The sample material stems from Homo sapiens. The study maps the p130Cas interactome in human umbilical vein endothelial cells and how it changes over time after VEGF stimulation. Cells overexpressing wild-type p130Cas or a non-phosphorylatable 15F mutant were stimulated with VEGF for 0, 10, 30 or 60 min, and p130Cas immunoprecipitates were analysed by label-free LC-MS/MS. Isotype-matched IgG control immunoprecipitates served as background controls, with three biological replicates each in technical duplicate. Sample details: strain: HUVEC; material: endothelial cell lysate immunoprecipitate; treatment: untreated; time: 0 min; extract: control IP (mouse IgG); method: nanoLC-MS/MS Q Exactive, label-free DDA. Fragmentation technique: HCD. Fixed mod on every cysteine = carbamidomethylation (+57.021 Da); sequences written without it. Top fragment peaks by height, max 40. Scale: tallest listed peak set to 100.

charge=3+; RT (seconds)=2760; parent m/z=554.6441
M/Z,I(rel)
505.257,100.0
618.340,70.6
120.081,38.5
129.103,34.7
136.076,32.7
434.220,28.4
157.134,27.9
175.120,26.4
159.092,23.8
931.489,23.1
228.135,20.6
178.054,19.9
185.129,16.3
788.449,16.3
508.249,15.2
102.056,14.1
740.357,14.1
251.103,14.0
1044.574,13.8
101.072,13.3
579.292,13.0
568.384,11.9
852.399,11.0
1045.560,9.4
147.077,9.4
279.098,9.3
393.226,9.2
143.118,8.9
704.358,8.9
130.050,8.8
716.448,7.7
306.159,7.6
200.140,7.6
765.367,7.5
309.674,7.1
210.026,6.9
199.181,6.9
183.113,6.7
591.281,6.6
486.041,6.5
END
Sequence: LNLKEFEGLLAQMR [99%]
Formula: C74H124N20O21S
Monoisotopic mass: 1660.8971 Da
Error: +8.1 ppm
Intensity explained: 59%
Bonds covered: 8 of 13
Protein match: LIM and calponin homology domains-containing protein 1 (LIMCH1, Q9UPQ0)
Measured neutral mass: 1660.910 Da
Order not shown by the fragments: L1-N2, L3-E7
What each peak is:
101.072	imm Q
102.056	imm E
120.081	imm F
157.134	int. LA-CO
175.120	y1
185.129	int. LA
200.140	a2
228.135	b2
306.159	y2
309.674	y5++
434.220	y3
505.257	y4
618.340	y5
788.449	y7
931.489	b8
1044.574	b9